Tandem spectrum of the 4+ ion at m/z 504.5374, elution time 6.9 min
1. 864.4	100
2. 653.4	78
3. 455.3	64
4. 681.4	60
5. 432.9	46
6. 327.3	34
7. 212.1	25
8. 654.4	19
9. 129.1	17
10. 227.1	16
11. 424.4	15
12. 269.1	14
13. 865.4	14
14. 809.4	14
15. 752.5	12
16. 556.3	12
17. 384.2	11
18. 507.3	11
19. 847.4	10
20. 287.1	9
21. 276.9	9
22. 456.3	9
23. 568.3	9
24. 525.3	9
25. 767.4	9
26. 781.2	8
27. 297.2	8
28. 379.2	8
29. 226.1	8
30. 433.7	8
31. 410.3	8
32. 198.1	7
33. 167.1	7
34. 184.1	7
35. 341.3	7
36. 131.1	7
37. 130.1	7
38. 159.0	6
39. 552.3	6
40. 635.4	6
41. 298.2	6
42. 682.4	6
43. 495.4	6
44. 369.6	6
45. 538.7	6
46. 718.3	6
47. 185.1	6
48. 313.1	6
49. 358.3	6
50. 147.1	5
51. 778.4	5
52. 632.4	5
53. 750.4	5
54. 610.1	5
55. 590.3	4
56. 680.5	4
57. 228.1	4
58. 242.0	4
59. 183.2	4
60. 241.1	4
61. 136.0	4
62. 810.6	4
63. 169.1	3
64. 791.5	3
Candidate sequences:
1. KPSAAPEAGASALPNPPALKK - 0.99
Molecular formula: C90H151N25O27 | Bond coverage: 14 of 20 | Precursor neutral mass: 2014.120 Da | Stretches of unproven order: K1-P2, S11-L13, P17-K20
Peak labels: 147.1: y1 | 556.3: y5 | 653.4: y6 | 327.3: y6++ | 767.4: y7 | 864.4: y8 | 432.9: y8++ | 379.2: y11+++ | 632.4: y13++ | 781.2: y16++ | 226.1: b2 | 313.1: b3 | 384.2: b4 | 455.3: b5 | 552.3: b6 | 276.9: b6++ | 681.4: b7 | 752.5: b8 | 809.4: b9 | 129.1: y1-H2O | 635.4: y6-H2O | 750.4: y7-NH3 | 847.4: y8-NH3 | 198.1: a2 | 456.3: b5 13C | 654.4: y6 13C | 682.4: b7 13C | 865.4: y8 13C

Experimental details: The peptides result from digestion with trypsin. The measurements were made on Orbitrap Fusion Lumos. Fragment masses are of low resolution, good to about 0.5 m/z.